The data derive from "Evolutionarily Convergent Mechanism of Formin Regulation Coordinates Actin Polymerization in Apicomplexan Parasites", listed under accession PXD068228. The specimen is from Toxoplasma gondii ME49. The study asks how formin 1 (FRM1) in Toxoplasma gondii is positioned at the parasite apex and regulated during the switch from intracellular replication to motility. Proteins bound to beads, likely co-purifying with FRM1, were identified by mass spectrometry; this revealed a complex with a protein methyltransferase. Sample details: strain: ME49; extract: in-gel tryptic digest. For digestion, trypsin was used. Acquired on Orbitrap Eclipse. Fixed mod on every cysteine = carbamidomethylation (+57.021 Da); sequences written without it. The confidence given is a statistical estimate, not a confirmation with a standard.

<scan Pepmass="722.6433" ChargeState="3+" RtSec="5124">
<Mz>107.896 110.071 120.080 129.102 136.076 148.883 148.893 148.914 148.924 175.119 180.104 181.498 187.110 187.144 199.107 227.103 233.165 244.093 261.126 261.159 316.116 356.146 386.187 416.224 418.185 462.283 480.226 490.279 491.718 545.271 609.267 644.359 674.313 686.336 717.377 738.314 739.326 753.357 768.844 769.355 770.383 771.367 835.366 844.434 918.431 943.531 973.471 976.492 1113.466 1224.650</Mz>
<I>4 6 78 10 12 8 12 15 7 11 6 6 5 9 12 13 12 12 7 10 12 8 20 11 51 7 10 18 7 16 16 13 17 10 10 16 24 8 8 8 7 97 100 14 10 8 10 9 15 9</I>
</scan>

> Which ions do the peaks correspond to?
120.080 is immonium F; 136.076 is immonium Y; 175.119 is y1; 199.107 is internal PE-CO; 227.103 is internal PE; 233.165 is a2; 244.093 is internal QD; 261.159 is b2; 316.116 is internal DEA; 356.146 is internal PEE; 386.187 is y7-CH4SO++; 416.224 is y4-CH4SO; 418.185 is y7++; 480.226 is y4; 491.718 is y8++; 545.271 is y5-CH4SO; 609.267 is y5; 674.313 is y6-CH4SO; 738.314 is y6; 739.326 is b6; 771.367 is y7-CH4SO; 835.366 is y7; 918.431 is y8-CH4SO; 1113.466 is b9

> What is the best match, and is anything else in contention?
LFYDEAMQDAFPEEGTM[Oxidation]R 0.99
Probably mixed in: RYGLPGAEETLM[Oxidation]QEFNQHFASGNFK [z=4] - 490.279 is b4; 770.383 is y7; 844.434 is b8; 973.471 is b9